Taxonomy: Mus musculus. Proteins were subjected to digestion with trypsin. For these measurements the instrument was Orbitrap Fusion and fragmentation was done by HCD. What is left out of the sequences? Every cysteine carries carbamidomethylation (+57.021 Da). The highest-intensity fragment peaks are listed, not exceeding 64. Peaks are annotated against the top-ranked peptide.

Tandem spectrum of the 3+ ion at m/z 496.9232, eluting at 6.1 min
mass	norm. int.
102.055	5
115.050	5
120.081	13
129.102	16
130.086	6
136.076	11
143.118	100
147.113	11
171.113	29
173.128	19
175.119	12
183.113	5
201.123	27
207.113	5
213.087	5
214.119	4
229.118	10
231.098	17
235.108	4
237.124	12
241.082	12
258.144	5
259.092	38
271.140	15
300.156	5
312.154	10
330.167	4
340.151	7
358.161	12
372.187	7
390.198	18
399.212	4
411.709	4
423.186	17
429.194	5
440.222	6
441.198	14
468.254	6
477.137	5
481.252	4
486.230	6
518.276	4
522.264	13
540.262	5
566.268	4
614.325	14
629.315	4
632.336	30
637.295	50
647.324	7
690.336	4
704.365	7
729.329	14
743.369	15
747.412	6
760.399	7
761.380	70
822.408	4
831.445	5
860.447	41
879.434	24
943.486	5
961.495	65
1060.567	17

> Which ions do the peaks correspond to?
y1 +K (147.113); y3 +NE (390.198); y4 +K[+114.0429] (632.336); y5 +E (761.380); y6 +V (860.447); y7 +T (961.495); y7^2 (481.252); y8 +V (1060.567); y10^3 +EE (440.222); b2 +AV (171.113); b3 +E (300.156); b4 +E (429.194); b6 +VT (629.315); y1-H2O (129.102); y1-NH3 (130.086); y2-H2O (258.144); y3-H2O (372.187); y4-H2O (614.325); y5-H2O (743.369); y7-H2O (943.486); a2 (143.118); VT-CO internal (173.128); VT-H2O internal (183.113); VT internal (201.123); VE internal (229.118); EE-CO internal (231.098); EE-H2O internal (241.082); EE internal (259.092); EVT-H2O internal (312.154); EVT internal (330.167); VEE-H2O internal (340.151); VEE internal (358.161); EK[+114.0429]N internal (486.230); immonium E (102.055)

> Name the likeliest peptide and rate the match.
AVEEVTVEK[+114.0429]NEK (confidence 0.99)